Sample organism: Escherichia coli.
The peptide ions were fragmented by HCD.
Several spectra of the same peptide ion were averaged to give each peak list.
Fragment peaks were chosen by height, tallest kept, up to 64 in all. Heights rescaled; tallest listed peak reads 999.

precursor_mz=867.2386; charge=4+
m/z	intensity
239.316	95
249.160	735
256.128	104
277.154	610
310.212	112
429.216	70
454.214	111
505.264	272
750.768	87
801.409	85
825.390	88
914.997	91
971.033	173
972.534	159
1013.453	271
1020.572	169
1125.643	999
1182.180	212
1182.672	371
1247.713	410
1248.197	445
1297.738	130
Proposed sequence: YILDLGPTVMLPIVIIIFSKILGMKAGDC[Carbamidomethyl]FK
Confidence: good, 90%
Modifications: carbamidomethylation on C29; Chemical formula: C164H269N35O40S3; Bonds covered: 11 of 30; Order not shown by the fragments: Y1-I2, L3-D4, L5-V9, P12-I13, F18-L22, G23-M24, K25-D28, C29-K31
Interpreted peaks: 249.16 (a2), 256.13 (int GPT), 277.15 (b2), 310.21 (int PIV), 429.22 (int PTVM), 454.21 (y3), 505.26 (b4), 750.77 (y20^3), 801.41 (y14^2), 825.39 (y7), 971.03 (y17^2), 972.53 (b9), 1013.45 (y9), 1020.57 (y18^2), 1125.64 (y20^2), 1182.18 (y21^2), 1182.67 (y21^2 isotope), 1247.71 (y22^2), 1248.20 (y22^2 isotope)